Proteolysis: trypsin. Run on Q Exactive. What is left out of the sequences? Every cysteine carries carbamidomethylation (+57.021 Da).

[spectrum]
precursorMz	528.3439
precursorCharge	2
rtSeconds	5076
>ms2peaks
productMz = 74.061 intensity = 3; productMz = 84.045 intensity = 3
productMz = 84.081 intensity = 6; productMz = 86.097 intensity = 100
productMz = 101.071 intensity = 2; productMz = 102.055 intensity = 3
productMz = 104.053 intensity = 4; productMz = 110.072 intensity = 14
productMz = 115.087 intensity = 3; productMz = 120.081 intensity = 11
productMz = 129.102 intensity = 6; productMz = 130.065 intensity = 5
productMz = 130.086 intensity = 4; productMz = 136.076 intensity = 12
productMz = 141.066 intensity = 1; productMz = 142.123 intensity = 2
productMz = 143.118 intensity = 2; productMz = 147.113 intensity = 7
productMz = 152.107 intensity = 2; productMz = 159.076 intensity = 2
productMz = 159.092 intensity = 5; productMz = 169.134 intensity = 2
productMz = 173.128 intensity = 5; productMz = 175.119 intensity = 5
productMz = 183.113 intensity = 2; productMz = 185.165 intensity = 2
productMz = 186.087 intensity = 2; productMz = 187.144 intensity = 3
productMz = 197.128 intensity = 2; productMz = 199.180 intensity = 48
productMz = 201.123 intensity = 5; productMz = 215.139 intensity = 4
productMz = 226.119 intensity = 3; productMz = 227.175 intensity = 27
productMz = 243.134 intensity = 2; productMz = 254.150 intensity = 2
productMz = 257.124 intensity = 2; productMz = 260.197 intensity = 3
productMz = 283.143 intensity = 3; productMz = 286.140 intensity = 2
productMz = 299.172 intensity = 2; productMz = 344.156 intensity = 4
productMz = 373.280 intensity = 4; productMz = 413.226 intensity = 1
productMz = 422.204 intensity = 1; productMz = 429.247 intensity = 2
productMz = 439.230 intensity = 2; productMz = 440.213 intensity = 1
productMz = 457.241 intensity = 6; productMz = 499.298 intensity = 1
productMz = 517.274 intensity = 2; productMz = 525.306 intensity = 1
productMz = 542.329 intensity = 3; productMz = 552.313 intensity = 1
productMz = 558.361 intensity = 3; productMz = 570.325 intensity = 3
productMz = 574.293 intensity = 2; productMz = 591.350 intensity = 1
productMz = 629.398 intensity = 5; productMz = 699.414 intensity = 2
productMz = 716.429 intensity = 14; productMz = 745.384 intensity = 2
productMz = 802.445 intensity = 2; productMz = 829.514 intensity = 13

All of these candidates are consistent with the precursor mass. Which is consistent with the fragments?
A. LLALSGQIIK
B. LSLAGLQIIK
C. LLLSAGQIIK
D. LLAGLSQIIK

C, i.e. LLLSAGQIIK. The b and y ion matches total 6 for A, 4 for B, 8 for C and 5 for D.

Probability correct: 0.99
Peaks accounted for: 147.113 (y1+ +K), 260.197 (y2+ +I), 373.280 (y3+ +I), 558.361 (y5+ +GQ), 629.398 (y6+ +A), 716.429 (y7+ +S), 829.514 (y8+ +L), 227.175 (b2+ +LL), 129.102 (y1-H2O+), 130.086 (y1-NH3+), 199.180 (a2+), 141.066 (int(SA-H2O)), 159.076 (int(SA)), 173.128 (int(LS-CO)), 183.113 (int(LS-H2O)), 186.087 (int(GQ)), 201.123 (int(LS)), 257.124 (int(AGQ)), 299.172 (int(GQI)), 344.156 (int(SAGQ)), 84.045 (imm. Q-NH3), 84.081 (imm. K-NH3), 86.097 (imm. L/I), 101.071 (imm. Q)